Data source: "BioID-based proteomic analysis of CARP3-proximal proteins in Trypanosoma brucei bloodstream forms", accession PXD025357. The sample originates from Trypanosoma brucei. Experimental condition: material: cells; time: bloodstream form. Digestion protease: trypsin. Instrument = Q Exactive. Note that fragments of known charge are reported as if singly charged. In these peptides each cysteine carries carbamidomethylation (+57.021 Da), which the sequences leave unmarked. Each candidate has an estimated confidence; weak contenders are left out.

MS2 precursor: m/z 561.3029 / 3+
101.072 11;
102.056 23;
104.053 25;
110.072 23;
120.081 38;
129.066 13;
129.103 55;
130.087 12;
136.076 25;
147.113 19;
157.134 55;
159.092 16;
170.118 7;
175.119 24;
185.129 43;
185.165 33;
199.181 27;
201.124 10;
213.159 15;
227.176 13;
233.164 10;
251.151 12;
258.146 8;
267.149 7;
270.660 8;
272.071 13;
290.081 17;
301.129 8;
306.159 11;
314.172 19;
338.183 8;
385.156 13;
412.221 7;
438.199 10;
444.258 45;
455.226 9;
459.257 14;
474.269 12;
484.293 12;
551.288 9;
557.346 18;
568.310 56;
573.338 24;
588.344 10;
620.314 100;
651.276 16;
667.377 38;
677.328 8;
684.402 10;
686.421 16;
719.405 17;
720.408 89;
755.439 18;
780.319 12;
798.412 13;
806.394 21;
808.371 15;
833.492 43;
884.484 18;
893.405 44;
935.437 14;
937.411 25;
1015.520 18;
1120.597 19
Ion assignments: 147.113 [y1] | 484.293 [y4] | 684.402 [y6] | 755.439 [y7] | 884.484 [y8] | 1015.520 [y9] | 455.226 [b4] | 568.310 [b5] | 667.377 [b6] | 798.412 [b7] | 129.103 [y1-H2O] | 130.087 [y1-NH3] | 438.199 [b4-NH3] | 551.288 [b5-NH3] | 338.183 [internal SIH] | 102.056 [imm. E] | 104.053 [imm. M] | 110.072 [imm. H]
Potential peptides:
  KPDNIVMEASIHLSK - 99%
PTMs: none
Monoisotopic mass: 1680.8869 Da
Precursor mass error: -0.0 ppm
Matched intensity: 27%
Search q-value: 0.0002
Species: Trypanosoma brucei
Residues the ladder does not order: K1-N4, S10-I11, H12-S14